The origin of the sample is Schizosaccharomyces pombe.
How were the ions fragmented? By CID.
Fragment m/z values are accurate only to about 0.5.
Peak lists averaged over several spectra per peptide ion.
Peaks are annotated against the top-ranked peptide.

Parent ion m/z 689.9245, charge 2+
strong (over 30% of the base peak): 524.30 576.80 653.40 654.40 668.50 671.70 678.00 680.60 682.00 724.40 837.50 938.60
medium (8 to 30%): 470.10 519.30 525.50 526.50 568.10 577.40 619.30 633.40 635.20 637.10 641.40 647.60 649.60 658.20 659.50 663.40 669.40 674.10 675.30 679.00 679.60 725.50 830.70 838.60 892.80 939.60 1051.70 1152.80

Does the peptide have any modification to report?
No, none.

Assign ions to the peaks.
{"y4": 524.30, "y9++": 526.50, "y10++": 576.80, "y11++": 633.40, "y5": 653.40, "precursor-H2O++": 680.60, "y6": 724.40, "y6 iso1": 725.50, "y7": 837.50, "y7 iso1": 838.60, "y8": 938.60, "y8 iso1": 939.60, "y9": 1051.70, "y10": 1152.80}

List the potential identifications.
LLTITLAEHVLR
Estimated probability: 0.99
Other contenders: none found

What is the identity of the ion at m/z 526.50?
The peak at m/z 526.50 is assigned to y9++, which represents the last 9 residues (ITLAEHVLR), charge 2+.

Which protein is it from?
Ubiquinone biosynthesis O-methyltransferase, mitochondrial (coq3, O74421), residues 193 to 204.